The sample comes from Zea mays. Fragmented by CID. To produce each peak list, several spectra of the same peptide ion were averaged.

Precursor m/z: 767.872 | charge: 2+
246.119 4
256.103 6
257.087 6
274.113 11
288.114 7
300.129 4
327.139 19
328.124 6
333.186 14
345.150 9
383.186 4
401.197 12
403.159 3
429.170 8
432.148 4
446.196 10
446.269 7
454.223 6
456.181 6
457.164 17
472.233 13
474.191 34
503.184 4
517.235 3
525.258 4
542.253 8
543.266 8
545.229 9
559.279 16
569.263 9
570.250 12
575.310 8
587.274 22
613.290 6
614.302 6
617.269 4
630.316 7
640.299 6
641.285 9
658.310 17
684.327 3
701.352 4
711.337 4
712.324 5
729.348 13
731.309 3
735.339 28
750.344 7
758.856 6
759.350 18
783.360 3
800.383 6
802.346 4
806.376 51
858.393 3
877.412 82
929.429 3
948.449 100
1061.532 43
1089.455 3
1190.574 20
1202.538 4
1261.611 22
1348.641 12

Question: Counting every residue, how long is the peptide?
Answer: Number of residues: 13.

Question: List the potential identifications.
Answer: WSAELAAAC[Carbamidomethyl]EIWK, 0.99

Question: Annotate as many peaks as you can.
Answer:
y2: 333.19
y3: 446.27
y4: 575.31
y5: 735.34
y6: 806.38
y7: 877.41
y8: 948.45
y9: 1061.53
y10: 1190.57
y11: 1261.61
y12: 1348.64
b2: 274.11
b3: 345.15
b4: 474.19
b5: 587.27
b6: 658.31
b7: 729.35
b8: 800.38
b10: 1089.46
b11: 1202.54
b2-18: 256.10
b3-18: 327.14
b4-18: 456.18
b5-18: 569.26
b6-18: 640.30
b7-18: 711.34
a2: 246.12
a4: 446.20
a5: 559.28
a6: 630.32
a7: 701.35
p-18(2+): 758.86
p-17(2+): 759.35
SAE internal: 288.11
SAEL internal: 401.20
C[Carbamidomethyl]EI internal: 403.16
AAC[Carbamidomethyl]E internal: 432.15